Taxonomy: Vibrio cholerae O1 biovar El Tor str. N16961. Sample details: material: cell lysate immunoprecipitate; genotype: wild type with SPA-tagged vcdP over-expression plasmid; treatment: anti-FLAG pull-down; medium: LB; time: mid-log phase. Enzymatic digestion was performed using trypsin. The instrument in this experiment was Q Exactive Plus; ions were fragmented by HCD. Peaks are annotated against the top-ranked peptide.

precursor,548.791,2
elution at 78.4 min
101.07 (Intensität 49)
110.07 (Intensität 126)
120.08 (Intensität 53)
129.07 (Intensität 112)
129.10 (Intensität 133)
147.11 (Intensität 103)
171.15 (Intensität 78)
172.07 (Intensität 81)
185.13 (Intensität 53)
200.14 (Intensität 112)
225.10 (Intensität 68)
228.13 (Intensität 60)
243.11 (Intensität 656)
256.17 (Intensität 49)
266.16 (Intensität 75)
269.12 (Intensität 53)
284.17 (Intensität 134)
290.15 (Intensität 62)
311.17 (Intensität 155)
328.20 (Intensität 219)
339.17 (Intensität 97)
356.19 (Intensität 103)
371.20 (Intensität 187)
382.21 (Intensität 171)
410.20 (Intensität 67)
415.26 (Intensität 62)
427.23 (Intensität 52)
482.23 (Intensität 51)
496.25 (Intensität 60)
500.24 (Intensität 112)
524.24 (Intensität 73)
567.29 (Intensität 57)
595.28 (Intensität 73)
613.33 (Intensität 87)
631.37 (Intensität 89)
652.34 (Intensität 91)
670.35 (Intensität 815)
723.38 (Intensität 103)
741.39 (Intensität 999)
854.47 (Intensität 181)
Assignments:
| m/z | ion |
|---|---|
| 101.07 | a2 |
| 110.07 | immonium H |
| 129.07 | b2 |
| 129.10 | y1-H2O |
| 147.11 | y1 |
| 172.07 | int. GN |
| 185.13 | int. LA |
| 200.14 | int. NL-CO |
| 225.10 | b3-H2O |
| 228.13 | int. NL |
| 243.11 | b3 |
| 266.16 | y2-H2O |
| 284.17 | y2 |
| 328.20 | a4 |
| 339.17 | b4-NH3 |
| 356.19 | b4 |
| 371.20 | y3 |
| 410.20 | b5-NH3 |
| 427.23 | b5 |
| 482.23 | y4-H2O |
| 500.24 | y4 |
| 613.33 | y5 |
| 652.34 | y6-H2O |
| 670.35 | y6 |
| 723.38 | y7-H2O |
| 741.39 | y7 |
| 854.47 | y8 |
ID: AGNLAGLESHK (confidence 99%)
Molecular formula: C46H77N15O16
Theoretical neutral mass: 1095.5673 Da
Bonds covered: 9 of 10
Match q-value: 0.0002
Species: Vibrio cholerae
Order taken from the database: A1-G2